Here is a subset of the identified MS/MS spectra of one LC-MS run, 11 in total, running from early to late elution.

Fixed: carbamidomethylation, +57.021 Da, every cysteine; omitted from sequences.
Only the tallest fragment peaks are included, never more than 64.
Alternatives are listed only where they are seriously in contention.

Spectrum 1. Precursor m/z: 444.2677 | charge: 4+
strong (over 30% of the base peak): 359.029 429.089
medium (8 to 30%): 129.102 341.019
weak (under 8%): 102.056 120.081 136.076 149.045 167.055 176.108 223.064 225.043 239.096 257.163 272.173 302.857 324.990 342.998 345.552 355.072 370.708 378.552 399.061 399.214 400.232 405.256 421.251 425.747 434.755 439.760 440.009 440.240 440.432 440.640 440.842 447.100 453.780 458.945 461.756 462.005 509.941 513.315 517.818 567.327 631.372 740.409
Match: (-17.03)-QRKESKKPPAKLQPR
Probability: 90%
Modified residues: cyclisation to pyroglutamate on the N-terminus
Share of listed intensity explained: 14%
Ion assignments: immonium E = 102.056, y4++ = 257.163, y2 = 272.173, y8+++ = 302.857, y9+++ = 345.552, b6++ = 370.708, b10+++ = 378.552, y3 = 400.232, y7++ = 405.256, b11+++ = 421.251, b7-H2O++ = 425.747, b7++ = 434.755, precursor-H2O++++ = 439.760, precursor-NH3++++ = 440.009, y8++ = 453.780, b12+++ = 458.945, y4 = 513.315, b10++ = 567.327, b11++ = 631.372, b6 = 740.409

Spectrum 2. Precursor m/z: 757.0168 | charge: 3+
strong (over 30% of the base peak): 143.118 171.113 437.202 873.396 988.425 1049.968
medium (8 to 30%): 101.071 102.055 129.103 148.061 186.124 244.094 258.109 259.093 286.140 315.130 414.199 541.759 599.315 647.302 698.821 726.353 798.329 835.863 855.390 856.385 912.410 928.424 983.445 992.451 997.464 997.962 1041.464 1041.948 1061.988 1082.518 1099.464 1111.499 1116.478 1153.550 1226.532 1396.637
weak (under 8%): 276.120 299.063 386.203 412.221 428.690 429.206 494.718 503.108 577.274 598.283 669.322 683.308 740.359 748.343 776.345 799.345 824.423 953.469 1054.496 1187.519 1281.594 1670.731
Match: AVDGAGKPGAEEAQDPEGKGEQE
Probability: 99%
Modified residues: none
Share of listed intensity explained: 79%
Ion assignments: immonium Q = 101.071, immonium E = 102.055, a2 = 143.118, y1 = 148.061, b2 = 171.113, internal GK = 186.124, internal QD = 244.094, y2-H2O = 258.109, y2-NH3 = 259.093, y2 = 276.120, b3 = 286.140, internal AQD = 315.130, a5 = 386.203, internal PEGK = 412.221, b5 = 414.199, y8-NH3++ = 428.690, y8++ = 437.202, y9++ = 494.718, b12++ = 541.759, b13++ = 577.274, internal PEGKGE = 598.283, b7 = 599.315, y6 = 647.302, b15++ = 698.821, y7 = 776.345, b10 = 824.423, y16++ = 835.863, y8-H2O = 855.390, y8 = 873.396, y18++ = 928.424, b11 = 953.469, y20-H2O++ = 983.445, y9 = 988.425, y20++ = 992.451, b21++ = 997.464, b21++ iso1 = 997.962, y21++ = 1049.968, b12 = 1082.518, y10-NH3 = 1099.464, y10 = 1116.478, b13 = 1153.550, y11 = 1187.519, b15 = 1396.637, y16 = 1670.731

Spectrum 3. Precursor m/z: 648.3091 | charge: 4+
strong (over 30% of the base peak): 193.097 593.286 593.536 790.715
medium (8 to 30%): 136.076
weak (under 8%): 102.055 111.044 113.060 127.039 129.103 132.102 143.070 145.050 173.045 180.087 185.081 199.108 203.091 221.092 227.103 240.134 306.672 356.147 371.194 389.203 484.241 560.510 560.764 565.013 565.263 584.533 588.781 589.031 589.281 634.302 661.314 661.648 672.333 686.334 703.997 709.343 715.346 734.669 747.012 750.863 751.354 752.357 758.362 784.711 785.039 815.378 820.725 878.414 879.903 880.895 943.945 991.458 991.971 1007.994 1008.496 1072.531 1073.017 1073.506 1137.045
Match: GYPEEKKEEEGSANRRPEDQEL
Probability: 99%
Modified residues: none
Share of listed intensity explained: 79%
Ion assignments: immonium E = 102.055, y1 = 132.102, immonium Y = 136.076, a2 = 193.097, internal PE-CO = 199.108, b2 = 221.092, internal PE = 227.103, internal PEE = 356.147, y3-H2O = 371.194, y3 = 389.203, internal PEEK = 484.241, y20++++ = 593.286, y20++++ iso1 = 593.536, y17+++ = 672.333, y12++ = 686.334, y18+++ = 715.346, b19+++ = 734.669, y13++ = 750.863, y19+++ = 758.362, y20+++ = 790.715, y14++ = 815.378, y15++ = 879.903, y16++ = 943.945, y17++ = 1007.994, y17++ iso1 = 1008.496, y19++ = 1137.045

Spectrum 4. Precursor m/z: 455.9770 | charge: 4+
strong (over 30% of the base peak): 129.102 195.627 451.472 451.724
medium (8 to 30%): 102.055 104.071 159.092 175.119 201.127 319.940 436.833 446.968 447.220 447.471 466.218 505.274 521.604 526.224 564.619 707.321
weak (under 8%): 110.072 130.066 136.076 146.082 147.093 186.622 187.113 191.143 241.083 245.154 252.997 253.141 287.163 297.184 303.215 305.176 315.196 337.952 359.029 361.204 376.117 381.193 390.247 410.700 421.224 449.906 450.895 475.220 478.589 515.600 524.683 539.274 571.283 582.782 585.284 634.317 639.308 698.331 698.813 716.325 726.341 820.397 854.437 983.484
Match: EEERLSKEWEDSKR
Probability: 99%
Modified residues: none
Share of listed intensity explained: 70%
Ion assignments: a1 = 102.055, immonium W = 159.092, y1 = 175.119, y3-H2O++ = 186.622, y3-NH3++ = 187.113, y3++ = 195.627, b2-H2O = 241.083, y4++ = 253.141, y2 = 303.215, y3 = 390.247, y6++ = 410.700, precursor-H2O++++ = 451.472, precursor-NH3++++ = 451.724, y7-H2O++ = 466.218, y7++ = 475.220, y11+++ = 478.589, y4 = 505.274, y12+++ = 521.604, b4-H2O = 526.224, y8++ = 539.274, y13+++ = 564.619, y9++ = 582.782, b9-H2O++ = 585.284, y5 = 634.317, b5-H2O = 639.308, b11-H2O++ = 707.321, b11++ = 716.325, b6-H2O = 726.341, y6 = 820.397, b7-H2O = 854.437, b8-H2O = 983.484

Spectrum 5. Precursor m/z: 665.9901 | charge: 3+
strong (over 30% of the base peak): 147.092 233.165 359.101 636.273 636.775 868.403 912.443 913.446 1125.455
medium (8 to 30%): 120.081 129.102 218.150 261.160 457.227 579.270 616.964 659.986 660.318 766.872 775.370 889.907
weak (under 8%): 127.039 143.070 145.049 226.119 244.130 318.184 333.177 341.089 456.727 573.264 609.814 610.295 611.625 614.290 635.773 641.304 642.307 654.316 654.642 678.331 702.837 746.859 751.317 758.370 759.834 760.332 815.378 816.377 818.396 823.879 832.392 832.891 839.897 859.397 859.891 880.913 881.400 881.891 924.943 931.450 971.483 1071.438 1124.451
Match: FLGEGHHRVQENQMDKA
Probability: 99%
Modified residues: none
Share of listed intensity explained: 34%
Ion assignments: immonium F = 120.081, y2 = 218.150, a2 = 233.165, b2 = 261.160, b3 = 318.184, y3 = 333.177, y15+++ = 579.270, y16+++ = 616.964, b6 = 641.304, precursor-H2O+++ = 659.986, precursor-NH3+++ = 660.318, y11++ = 678.331, b12++ = 702.837, y12++ = 746.859, b13++ = 766.872, y13++ = 775.370, b14-NH3++ = 823.879, b14++ = 832.392, b14++ iso1 = 832.891, y14++ = 839.897, y15-H2O++ = 859.397, y15-NH3++ = 859.891, y15++ = 868.403, b15-NH3++ = 881.400, b15++ = 889.907, y16++ = 924.943

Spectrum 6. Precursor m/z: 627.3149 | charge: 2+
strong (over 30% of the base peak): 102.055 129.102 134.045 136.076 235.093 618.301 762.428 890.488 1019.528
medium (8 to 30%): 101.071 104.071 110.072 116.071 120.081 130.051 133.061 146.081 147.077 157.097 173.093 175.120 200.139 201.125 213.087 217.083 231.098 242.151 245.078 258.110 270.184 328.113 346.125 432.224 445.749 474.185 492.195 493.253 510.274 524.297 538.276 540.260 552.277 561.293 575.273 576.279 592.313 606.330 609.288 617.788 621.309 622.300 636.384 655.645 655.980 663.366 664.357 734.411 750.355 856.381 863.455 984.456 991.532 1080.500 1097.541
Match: GVLQGHAVQETD
Probability: 99%
Modified residues: none
Share of listed intensity explained: 64%
Ion assignments: immonium Q = 101.071, immonium E = 102.055, immonium H = 110.072, a2 = 129.102, y1 = 134.045, b2 = 157.097, internal ET-H2O = 213.087, y2-H2O = 217.083, internal ET = 231.098, y2 = 235.093, internal LQ = 242.151, internal QE = 258.110, b3 = 270.184, y3-H2O = 346.125, b9++ = 445.749, y4-H2O = 474.185, y4 = 492.195, b10++ = 510.274, y10-H2O++ = 540.260, b11-NH3++ = 552.277, b6 = 592.313, precursor-H2O++ = 618.301, b7 = 663.366, b8 = 762.428, y8 = 856.381, b9 = 890.488, y9 = 984.456, a10 = 991.532, b10 = 1019.528, y10-NH3 = 1080.500, y10 = 1097.541

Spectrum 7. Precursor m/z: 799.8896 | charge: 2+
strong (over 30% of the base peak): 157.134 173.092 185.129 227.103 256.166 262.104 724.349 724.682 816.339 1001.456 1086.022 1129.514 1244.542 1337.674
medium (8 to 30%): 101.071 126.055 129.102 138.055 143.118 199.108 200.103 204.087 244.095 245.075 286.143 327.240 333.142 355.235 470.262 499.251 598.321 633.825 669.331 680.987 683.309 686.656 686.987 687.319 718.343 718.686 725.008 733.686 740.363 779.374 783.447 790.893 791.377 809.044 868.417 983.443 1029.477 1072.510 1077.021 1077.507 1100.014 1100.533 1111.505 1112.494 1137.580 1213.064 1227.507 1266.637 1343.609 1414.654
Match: ALAVDGAGKPGAEEAQD
Probability: 99%
Modified residues: none
Share of listed intensity explained: 53%
Ion assignments: immonium Q = 101.071, a2 = 157.134, b2 = 185.129, internal AQ = 200.103, y2-H2O = 244.095, y2-NH3 = 245.075, b3 = 256.166, y2 = 262.104, internal AVD = 286.143, a4 = 327.240, y3 = 333.142, b4 = 355.235, b5 = 470.262, b7 = 598.321, b14++ = 633.825, precursor-NH3++ = 791.377, y8 = 816.339, y10-H2O = 983.443, y10 = 1001.456, y12-H2O = 1111.505, y12-NH3 = 1112.494, y12 = 1129.514, y13-NH3 = 1227.507, y13 = 1244.542, b14 = 1266.637, b15 = 1337.674, y14 = 1343.609, y15 = 1414.654

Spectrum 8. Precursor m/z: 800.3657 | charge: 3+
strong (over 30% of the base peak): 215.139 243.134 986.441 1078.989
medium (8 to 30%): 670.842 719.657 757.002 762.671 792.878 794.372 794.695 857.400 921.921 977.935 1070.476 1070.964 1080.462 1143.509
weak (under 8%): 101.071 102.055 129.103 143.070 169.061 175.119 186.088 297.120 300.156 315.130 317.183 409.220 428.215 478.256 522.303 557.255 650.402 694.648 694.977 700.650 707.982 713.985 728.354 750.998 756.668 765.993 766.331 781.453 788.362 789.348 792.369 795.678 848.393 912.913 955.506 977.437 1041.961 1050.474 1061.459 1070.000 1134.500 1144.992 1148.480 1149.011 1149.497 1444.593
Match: LEGQEEEEDNRDSSMKLSFR
Probability: 99%
Modified residues: none
Share of listed intensity explained: 79%
Ion assignments: immonium Q = 101.071, immonium E = 102.055, y1 = 175.119, internal GQ = 186.088, a2 = 215.139, b2 = 243.134, internal EGQ-H2O = 297.120, b3 = 300.156, internal EGQ = 315.130, y3 = 409.220, b4 = 428.215, y8++ = 478.256, y4 = 522.303, b5 = 557.255, y5 = 650.402, y11++ = 670.842, y17+++ = 700.650, y18+++ = 719.657, y12++ = 728.354, y19+++ = 762.671, y13++ = 792.878, precursor-NH3+++ = 794.695, y14-H2O++ = 848.393, y14++ = 857.400, y15-H2O++ = 912.913, y15++ = 921.921, y8 = 955.506, y16-H2O++ = 977.437, y16-NH3++ = 977.935, y16++ = 986.441, y17-NH3++ = 1041.961, y17++ = 1050.474, y18-NH3++ = 1070.476, y18++ = 1078.989, y19-H2O++ = 1134.500, y19++ = 1143.509, b12 = 1444.593

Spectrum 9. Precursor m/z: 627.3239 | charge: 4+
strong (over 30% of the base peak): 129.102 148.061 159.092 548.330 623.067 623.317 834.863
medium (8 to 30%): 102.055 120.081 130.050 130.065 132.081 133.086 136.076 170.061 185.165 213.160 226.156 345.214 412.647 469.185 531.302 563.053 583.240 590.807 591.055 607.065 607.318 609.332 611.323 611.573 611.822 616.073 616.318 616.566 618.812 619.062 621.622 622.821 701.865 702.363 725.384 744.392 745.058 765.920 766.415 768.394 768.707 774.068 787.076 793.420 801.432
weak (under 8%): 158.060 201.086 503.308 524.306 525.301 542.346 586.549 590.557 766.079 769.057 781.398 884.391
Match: WSKM(+15.99)DQLAKELTAEKRLEGQE
Probability: 90%
Modified residues: oxidation on M4
Share of listed intensity explained: 47%
Ion assignments: immonium E = 102.055, y1-H2O = 130.050, y1 = 148.061, immonium W = 159.092, precursor-CH4SO++++ = 611.323, precursor-CH4SO++++ iso1 = 611.573, precursor-CH4SO++++ iso2 = 611.822, precursor-H2O++++ = 622.821, precursor-NH3++++ = 623.067, precursor-NH3++++ iso1 = 623.317, y12++ = 701.865, y18+++ = 702.363, b18+++ = 725.384, b19+++ = 744.392, y19+++ = 745.058, y13++ = 765.920, y13++ iso1 = 766.415, y20+++ = 774.068, b20+++ = 787.076, y14++ = 801.432

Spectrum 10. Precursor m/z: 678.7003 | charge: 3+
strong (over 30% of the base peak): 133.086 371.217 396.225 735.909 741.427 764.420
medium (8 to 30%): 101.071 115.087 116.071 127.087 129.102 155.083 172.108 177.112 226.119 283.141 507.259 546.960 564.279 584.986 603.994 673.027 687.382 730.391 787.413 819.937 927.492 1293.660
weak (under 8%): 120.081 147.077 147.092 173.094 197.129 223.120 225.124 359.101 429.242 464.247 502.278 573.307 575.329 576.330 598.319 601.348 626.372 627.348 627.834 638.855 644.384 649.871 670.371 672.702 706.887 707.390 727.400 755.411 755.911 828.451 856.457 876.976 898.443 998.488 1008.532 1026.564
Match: (-17.03)-QLGPQGPPHLVADPSKKQGP
Probability: 99%
Modified residues: cyclisation to pyroglutamate on the N-terminus
Share of listed intensity explained: 70%
Ion assignments: immonium Q = 101.071, y1 = 116.071, y2-H2O = 155.083, y2 = 173.094, a2 = 197.129, b2 = 225.124, internal PQ = 226.119, y3-H2O = 283.141, y7++ = 371.217, internal LGPQ = 396.225, y4 = 429.242, y9++ = 464.247, b5 = 507.259, b6 = 564.279, y17+++ = 584.986, y18+++ = 603.994, y6-NH3 = 627.348, y12++ = 638.855, precursor-H2O+++ = 672.702, precursor-NH3+++ = 673.027, y13++ = 687.382, y14-NH3++ = 727.400, y14++ = 735.909, y7 = 741.427, y15-H2O++ = 755.411, y15-NH3++ = 755.911, y15++ = 764.420, y16-NH3++ = 819.937, y16++ = 828.451, y8 = 856.457, y17++ = 876.976, y9 = 927.492, b10 = 1008.532, y10 = 1026.564, b13 = 1293.660

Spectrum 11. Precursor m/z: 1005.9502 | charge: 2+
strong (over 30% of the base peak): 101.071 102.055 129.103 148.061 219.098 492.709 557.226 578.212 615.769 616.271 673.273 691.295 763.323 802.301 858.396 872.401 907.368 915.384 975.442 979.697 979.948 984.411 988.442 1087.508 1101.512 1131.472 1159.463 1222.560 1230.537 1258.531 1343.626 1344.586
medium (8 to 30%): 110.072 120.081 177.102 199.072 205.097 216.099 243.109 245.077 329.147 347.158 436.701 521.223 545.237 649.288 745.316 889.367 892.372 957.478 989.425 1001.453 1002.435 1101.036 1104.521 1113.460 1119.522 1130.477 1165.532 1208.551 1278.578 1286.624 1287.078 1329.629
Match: GFEDELSEVLENQSSQAE
Probability: 99%
Modified residues: none
Share of listed intensity explained: 29%
Ion assignments: immonium Q = 101.071, immonium E = 102.055, immonium F = 120.081, y1 = 148.061, a2 = 177.102, b2 = 205.097, y2 = 219.098, y3-H2O = 329.147, y3 = 347.158, y5 = 521.223, b5 = 578.212, b6 = 691.295, y7-H2O = 745.316, y7 = 763.323, b8-H2O = 889.367, y8 = 892.372, b8 = 907.368, b10-H2O = 1101.512, y10 = 1104.521, b10 = 1119.522

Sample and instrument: Material from Homo sapiens was analysed. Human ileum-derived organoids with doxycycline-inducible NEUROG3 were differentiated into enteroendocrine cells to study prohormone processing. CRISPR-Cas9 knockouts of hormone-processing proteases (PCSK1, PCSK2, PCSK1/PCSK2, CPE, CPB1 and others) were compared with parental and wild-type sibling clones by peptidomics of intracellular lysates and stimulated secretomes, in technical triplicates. Recorded for this sample: genotype: wild type. Protease: none. Spectra from Orbitrap Exploris 480.